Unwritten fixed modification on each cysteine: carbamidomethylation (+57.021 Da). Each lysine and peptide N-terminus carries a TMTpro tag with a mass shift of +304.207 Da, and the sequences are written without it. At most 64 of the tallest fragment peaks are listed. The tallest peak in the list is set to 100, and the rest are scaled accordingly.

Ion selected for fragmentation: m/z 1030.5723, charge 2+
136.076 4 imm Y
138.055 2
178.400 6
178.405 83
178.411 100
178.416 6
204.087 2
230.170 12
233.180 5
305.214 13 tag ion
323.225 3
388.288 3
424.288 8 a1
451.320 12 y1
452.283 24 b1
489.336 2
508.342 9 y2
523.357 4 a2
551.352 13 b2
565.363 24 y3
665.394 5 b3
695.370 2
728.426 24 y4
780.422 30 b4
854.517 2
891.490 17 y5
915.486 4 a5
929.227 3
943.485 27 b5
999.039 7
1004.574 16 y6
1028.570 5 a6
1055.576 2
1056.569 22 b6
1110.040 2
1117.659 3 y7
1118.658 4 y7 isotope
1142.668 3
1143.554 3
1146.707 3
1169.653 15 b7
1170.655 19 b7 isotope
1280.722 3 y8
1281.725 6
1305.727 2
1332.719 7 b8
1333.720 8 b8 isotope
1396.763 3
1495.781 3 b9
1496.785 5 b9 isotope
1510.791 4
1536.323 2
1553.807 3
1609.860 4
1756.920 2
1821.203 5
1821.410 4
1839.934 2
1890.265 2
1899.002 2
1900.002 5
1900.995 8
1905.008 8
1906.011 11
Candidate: FVNDYILYYGGK (0.99)
Explained intensity: 50%
Backbone bonds with an ion: 11 of 11
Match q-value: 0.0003
Protein match: Protein FRA10AC1 (FRA10AC1, Q70Z53)
Location: 80-91
Species: Homo sapiens
Residues whose order the peaks leave open: none

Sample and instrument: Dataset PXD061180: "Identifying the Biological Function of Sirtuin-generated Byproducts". Organism: Homo sapiens. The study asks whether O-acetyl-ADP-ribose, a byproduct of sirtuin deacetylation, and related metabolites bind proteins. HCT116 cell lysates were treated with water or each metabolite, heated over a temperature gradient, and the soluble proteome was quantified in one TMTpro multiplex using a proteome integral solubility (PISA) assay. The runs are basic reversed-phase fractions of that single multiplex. Sample details: strain: HCT116; material: cell lysate; extract: soluble fraction after 48-58 °C heat gradient; multiplexed treatments: water control, O-acetyl-ADP-ribose, ADP-ribose, nicotinamide, NAD, AMP (1 mM each). Digested with trypsin. Instrument and fragmentation method: Orbitrap Fusion Lumos, HCD.